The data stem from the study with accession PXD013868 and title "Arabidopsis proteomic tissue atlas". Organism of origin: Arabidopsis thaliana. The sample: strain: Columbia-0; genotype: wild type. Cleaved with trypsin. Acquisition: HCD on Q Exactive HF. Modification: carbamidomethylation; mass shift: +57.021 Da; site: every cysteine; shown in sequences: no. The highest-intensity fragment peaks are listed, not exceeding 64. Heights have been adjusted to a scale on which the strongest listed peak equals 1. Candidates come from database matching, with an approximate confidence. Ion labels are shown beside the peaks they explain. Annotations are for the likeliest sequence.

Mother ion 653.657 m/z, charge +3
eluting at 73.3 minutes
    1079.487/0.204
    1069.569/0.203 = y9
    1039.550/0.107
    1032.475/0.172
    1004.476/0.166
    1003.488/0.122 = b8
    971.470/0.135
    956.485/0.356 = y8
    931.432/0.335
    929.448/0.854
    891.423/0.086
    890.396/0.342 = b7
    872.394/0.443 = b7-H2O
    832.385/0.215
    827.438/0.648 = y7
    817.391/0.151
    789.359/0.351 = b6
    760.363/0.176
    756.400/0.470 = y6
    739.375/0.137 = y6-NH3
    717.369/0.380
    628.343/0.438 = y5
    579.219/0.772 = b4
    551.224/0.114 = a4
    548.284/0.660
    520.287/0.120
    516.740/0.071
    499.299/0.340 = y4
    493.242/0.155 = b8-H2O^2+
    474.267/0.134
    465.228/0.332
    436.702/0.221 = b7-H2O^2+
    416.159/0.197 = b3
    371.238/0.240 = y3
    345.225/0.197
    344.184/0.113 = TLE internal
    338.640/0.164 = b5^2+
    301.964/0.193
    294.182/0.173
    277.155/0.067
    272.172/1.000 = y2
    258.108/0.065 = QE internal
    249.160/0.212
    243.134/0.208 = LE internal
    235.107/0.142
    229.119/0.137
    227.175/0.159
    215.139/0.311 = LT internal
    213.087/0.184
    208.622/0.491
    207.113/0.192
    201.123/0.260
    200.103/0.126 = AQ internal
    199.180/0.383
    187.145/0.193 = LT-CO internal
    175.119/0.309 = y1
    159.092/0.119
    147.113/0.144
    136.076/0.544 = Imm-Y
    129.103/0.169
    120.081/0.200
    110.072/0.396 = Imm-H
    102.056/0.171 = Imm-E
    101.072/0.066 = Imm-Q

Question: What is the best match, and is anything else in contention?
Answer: HDYYPLTLEAQEQVPR
ID confidence: 0.99
Also possible: none close
Likely also present: DRYIPDGNTPDGWEGLR, charge 3, m/z 654.30; its peaks: y3 345.225, y4 474.267, b4 548.284, y6 717.369, b6 760.363, y8 929.448, b8 931.432, b9 1032.475